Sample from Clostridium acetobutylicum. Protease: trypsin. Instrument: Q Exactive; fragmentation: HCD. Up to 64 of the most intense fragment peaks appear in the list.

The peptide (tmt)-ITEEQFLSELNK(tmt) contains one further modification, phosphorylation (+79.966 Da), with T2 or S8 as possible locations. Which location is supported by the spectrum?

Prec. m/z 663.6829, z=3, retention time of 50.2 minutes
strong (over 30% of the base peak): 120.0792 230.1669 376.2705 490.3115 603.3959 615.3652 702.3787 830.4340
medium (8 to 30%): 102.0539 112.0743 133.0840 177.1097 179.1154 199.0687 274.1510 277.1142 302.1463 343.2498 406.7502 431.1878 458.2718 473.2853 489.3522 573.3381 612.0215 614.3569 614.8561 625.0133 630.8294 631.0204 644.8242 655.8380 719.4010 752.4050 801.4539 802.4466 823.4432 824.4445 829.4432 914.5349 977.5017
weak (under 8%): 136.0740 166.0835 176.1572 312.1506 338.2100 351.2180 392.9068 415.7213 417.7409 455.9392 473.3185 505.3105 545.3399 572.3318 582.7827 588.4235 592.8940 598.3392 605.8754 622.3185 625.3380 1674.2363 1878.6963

Result: site S8, (tmt)-ITEEQFLS(ph)ELNK(tmt). What is seen for b4 at 702.3787, b5 at 830.4340 and b6 at 977.5017 fits S8 and does not fit T2.

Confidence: confident
Matched peaks:
y1 +K(tmt) 376.2705
y2 +N 490.3115
y3 +L 603.3959
b1 +(tmt)-I 343.2498
b3 +TE 573.3381
b4 +E 702.3787
b5 +Q 830.4340
b6 +F 977.5017
y2-NH3 473.2853
y5-H3PO4 801.4539
y6-H3PO4 914.5349
a3 545.3399
prec-H3PO4+++ 631.0204
E immonium 102.0539
F immonium 120.0792
whole tag 230.1669